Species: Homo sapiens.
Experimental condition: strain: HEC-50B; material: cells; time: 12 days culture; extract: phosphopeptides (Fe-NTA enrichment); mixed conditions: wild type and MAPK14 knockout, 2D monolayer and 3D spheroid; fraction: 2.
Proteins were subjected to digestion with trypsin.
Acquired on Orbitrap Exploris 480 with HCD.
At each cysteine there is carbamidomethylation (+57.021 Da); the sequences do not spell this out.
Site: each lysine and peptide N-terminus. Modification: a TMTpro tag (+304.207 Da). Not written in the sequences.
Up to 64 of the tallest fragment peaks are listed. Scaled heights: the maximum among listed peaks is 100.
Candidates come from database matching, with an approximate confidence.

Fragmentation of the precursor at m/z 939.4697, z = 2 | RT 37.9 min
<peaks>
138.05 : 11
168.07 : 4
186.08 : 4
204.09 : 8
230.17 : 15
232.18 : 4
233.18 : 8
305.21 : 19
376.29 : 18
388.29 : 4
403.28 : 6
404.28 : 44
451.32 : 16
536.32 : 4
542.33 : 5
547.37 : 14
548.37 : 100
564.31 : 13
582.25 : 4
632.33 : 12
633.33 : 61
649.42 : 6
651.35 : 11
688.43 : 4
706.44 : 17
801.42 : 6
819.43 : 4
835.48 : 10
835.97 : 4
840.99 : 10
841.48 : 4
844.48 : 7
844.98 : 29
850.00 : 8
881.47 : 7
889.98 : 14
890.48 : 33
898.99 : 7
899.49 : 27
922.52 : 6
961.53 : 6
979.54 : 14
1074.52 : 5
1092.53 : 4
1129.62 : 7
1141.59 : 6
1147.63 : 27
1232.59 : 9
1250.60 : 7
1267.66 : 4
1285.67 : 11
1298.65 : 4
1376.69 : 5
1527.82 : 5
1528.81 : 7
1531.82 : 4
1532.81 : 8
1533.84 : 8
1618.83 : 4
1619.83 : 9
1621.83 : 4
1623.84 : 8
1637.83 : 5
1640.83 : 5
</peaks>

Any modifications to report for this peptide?
Yes. Present: phosphorylation on S3.

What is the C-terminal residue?
That is lysine (K).

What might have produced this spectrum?
VCS[Phospho]PAGSEGTPK, probability 99%

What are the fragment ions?
305.21 tag ion; 376.29 a1; 404.28 b1; 451.32 y1; 536.32 a2; 548.37 y2; 564.31 b2; 633.33 b3-H3PO4; 649.42 y3; 688.43 y4-H2O; 706.44 y4; 801.42 b5-H3PO4; 835.48 y5; 890.48 prec-H3PO4++; 922.52 y6; 961.53 y7-H2O; 979.54 y7; 1074.52 b8-H3PO4; 1129.62 y9-H2O; 1147.63 y9; 1232.59 b10-H3PO4; 1376.69 y11-H3PO4

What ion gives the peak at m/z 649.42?
The signal at m/z 649.42 is annotated y3: the last 3 residues (TPK), charge 1+.